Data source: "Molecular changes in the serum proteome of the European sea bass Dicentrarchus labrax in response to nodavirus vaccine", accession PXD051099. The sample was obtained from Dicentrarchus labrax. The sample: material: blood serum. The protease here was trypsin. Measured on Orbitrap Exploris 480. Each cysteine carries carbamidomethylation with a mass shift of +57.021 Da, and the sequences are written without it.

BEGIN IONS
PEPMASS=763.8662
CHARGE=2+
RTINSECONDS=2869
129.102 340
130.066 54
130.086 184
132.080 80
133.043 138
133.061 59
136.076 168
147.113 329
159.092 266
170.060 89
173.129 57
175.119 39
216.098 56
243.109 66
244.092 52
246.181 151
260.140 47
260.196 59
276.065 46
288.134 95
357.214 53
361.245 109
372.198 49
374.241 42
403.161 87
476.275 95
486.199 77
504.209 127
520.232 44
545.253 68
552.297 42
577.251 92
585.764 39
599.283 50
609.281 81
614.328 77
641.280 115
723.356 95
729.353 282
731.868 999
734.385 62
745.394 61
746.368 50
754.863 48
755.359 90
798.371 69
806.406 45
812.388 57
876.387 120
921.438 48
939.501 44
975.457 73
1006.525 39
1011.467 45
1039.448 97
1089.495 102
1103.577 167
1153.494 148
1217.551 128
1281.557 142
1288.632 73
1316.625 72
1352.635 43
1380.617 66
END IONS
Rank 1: SQRLEDM[Oxidation]YNQVK
Confidence in the match: secure
Not ruled out: none
PTMs: oxidation on M7; Formula: C63H103N19O23S; Calculated mass: 1525.7195 Da; Precursor error: -1.1 ppm; Backbone bonds with an ion: 9 of 11; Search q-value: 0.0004; Taxon: Dicentrarchus labrax; Precursor neutral mass: 1525.718 Da; Termini: one end was not made by the enzyme
Explained peaks: 731.868 precursor-CH4SO++, 129.102 y1-H2O, 147.113 y1, 729.353 b6, 130.086 y1-NH3, 136.076 Y immonium, 246.181 y2, 1153.494 b9, 1281.557 b10, 1217.551 b10-CH4SO, 876.387 b7, 641.280 b10++, 1089.495 b9-CH4SO, 1039.448 b8, 577.251 b9++, 755.359 precursor-NH3++, 614.328 b5, 975.457 b8-CH4SO, 1316.625 b11-CH4SO, 798.371 y6, 1380.617 b11, 734.385 y6-CH4SO, 812.388 b7-CH4SO, 216.098 b2, 357.214 y3-NH3, 372.198 b3, 754.863 precursor-H2O++, 520.232 b8++, 374.241 y3